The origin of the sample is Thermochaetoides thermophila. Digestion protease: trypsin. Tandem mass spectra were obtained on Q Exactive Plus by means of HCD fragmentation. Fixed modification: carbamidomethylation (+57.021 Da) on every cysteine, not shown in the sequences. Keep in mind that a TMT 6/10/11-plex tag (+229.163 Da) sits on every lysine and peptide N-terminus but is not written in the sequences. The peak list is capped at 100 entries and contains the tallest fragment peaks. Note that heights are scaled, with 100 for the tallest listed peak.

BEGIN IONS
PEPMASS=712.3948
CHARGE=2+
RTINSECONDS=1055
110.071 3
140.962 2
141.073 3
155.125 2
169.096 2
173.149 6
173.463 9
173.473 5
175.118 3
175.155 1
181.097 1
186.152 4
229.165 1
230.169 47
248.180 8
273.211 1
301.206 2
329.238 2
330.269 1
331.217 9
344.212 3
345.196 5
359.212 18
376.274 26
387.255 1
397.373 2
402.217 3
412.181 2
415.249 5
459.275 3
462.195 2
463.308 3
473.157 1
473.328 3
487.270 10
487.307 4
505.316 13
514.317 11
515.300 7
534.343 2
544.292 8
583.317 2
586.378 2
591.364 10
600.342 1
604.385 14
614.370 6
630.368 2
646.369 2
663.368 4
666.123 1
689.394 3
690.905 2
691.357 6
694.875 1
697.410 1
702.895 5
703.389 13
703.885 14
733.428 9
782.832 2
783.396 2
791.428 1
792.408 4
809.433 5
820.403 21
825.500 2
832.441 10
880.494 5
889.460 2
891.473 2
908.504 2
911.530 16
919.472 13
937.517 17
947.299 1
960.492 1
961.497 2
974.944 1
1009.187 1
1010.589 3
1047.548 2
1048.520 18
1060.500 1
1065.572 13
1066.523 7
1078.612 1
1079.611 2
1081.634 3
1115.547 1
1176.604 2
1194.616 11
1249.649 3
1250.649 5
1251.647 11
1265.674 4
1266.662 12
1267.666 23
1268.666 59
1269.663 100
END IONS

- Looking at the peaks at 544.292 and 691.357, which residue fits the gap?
  The residue matching the gap of 147.065 is phenylalanine (F), residue mass 147.068.

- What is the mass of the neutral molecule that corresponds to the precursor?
  First m/z − 1.00728, then × 2: 1422.775 Da.

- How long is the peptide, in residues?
  The peptide has 8 residues.

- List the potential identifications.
  - EQGFEVEK: 99%

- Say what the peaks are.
  cleaved tag 230.169, y1 376.274, b5 820.403, b1 359.212, b7 1048.520, y6 937.517, y3 604.385, parent-NH3++ 703.885, b6 919.472, y7 1065.572, parent-H2O++ 703.389, y2 505.316, b2 487.270, a1 331.217, y4 733.428, b3 544.292, b4 691.357, y5 880.494, a4 663.368, a5 792.408, y2-H2O 487.307, a2 459.275, a6 891.473, y3-H2O 586.378, internal QGFE 462.195

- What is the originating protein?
  Protein N-terminal and lysine N-methyltransferase EFM7 (EFM7, G0SAL1, Chaetomium thermophilum), residues 232 to 239.

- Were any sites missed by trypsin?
  Count: 0.

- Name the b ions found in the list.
  b1, b2, b3, b4, b5, b6 and b7.